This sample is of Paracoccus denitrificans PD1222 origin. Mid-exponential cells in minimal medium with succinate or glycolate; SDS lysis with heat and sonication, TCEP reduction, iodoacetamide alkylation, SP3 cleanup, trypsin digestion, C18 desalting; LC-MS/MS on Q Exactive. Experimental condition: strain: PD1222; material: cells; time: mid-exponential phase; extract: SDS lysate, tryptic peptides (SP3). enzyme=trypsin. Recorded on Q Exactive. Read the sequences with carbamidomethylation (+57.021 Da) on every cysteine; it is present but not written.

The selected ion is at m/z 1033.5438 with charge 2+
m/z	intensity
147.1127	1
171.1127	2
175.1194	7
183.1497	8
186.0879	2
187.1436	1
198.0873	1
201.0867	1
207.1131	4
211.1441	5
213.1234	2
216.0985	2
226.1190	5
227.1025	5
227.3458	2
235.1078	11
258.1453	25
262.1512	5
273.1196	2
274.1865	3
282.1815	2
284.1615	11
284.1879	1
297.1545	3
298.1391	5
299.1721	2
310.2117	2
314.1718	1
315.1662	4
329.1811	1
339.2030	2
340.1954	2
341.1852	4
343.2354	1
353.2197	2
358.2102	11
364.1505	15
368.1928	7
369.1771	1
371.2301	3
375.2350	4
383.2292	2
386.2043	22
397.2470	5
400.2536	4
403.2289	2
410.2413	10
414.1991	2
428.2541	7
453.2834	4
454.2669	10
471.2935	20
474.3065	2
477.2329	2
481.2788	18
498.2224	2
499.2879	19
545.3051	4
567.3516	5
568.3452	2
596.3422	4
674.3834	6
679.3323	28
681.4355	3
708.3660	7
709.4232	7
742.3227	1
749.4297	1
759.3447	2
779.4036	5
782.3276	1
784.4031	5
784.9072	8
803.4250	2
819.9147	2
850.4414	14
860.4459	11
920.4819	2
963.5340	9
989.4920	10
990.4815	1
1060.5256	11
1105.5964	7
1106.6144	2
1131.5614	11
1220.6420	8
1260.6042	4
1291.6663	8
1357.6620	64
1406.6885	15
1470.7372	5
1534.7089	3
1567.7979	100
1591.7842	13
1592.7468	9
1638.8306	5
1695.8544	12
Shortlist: {"SGLLGAPLPEAAEGEAEVLSR": "99%"}
Mods: none
Calculated monoisotopic mass: 2065.0691 Da
Taxon: Paracoccus denitrificans
Observed mass: 2065.073 Da
Stretches of unproven order: S1-L3, A16-E17
Identified fragments: y1+ at 175.1194, y2+ at 262.1512, y3+ at 375.2350, y4+ at 474.3065, y6+ at 674.3834, y7+ at 803.4250, y8+ at 860.4459, y9+ at 989.4920, y10+ at 1060.5256, y11+ at 1131.5614, y12+ at 1260.6042, y13+ at 1357.6620, y13++ at 679.3323, y14+ at 1470.7372, y15+ at 1567.7979, y15++ at 784.4031, y16+ at 1638.8306, y16++ at 819.9147, y17+ at 1695.8544, b3+ at 258.1453, b4+ at 371.2301, b5+ at 428.2541, b6+ at 499.2879, b7+ at 596.3422, b8+ at 709.4232, y3-NH3+ at 358.2102, b4-H2O+ at 353.2197, b5-H2O+ at 410.2413, b6-H2O+ at 481.2788, a4+ at 343.2354, a5+ at 400.2536, a6+ at 471.2935, a7+ at 568.3452, internal GL at 171.1127, internal PL-CO at 183.1497, internal EA at 201.0867, internal PL at 211.1441, internal GAP at 226.1190, internal PE at 227.1025, internal APL at 282.1815, internal PEA at 298.1391, internal LGAP at 339.2030, internal PEAA at 369.1771, internal PEAAE at 498.2224, y15++ isotope at 784.9072
Apparently also in the isolation window: YAELGQDADAAIAAYAAEVR, charge 2, m/z 1034.50; its peaks: b2+ at 235.1078, y2+ at 274.1865, b3+ at 364.1505, y3+ at 403.2289, b4+ at 477.2329, y5+ at 545.3051, y6+ at 708.3660, y7+ at 779.4036, y8+ at 850.4414, y11+ at 1105.5964, y13+ at 1291.6663, y14+ at 1406.6885